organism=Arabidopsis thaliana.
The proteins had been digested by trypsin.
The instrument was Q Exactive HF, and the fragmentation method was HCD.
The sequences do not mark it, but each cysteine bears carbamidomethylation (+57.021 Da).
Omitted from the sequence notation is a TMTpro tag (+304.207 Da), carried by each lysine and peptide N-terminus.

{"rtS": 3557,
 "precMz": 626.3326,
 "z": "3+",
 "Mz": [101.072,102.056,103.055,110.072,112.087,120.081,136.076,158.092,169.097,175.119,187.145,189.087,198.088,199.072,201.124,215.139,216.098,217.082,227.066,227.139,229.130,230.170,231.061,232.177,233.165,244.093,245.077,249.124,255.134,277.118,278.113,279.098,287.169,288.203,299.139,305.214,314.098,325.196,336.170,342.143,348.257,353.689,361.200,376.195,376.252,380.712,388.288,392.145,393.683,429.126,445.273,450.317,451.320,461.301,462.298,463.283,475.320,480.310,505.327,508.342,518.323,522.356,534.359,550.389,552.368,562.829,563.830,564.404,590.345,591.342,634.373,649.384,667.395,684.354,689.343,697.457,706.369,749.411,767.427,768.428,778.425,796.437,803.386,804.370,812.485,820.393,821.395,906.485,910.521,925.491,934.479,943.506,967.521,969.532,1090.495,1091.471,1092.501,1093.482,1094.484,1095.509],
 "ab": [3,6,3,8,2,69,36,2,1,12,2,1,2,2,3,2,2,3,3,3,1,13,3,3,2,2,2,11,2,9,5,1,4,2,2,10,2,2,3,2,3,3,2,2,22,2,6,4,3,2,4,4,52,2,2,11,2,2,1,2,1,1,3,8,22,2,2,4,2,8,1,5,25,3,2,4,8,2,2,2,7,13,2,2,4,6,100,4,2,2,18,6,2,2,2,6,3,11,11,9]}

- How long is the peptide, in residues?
  A total of 11 residues.

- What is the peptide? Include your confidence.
  #1 ASQDDIFEDTK (0.99)

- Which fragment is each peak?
  101.072 Q immonium; 102.056 E immonium; 120.081 F immonium; 189.087 int DT-28; 198.088 int SQ-18; 199.072 int DT-18; 216.098 int SQ; 217.082 int DT; 227.066 int ED-18; 231.061 int DD; 244.093 int QD; 245.077 int ED; 249.124 int FE-28; 277.118 int FE; 305.214 cleaved tag; 325.196 y3-18^2+; 348.257 a1; 376.252 b1; 392.145 int FED; 445.273 b2-18; 451.320 y1; 463.283 b2; 534.359 y2-18; 552.368 y2; 591.342 b3; 649.384 y3-18; 667.395 y3; 689.343 b4-17; 706.369 b4; 778.425 y4-18; 796.437 y4; 803.386 b5-18; 804.370 b5-17; 821.395 b5; 906.485 a6; 925.491 y5-18; 934.479 b6; 943.506 y5

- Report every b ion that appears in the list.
  b1, b2, b3, b4, b5 and b6.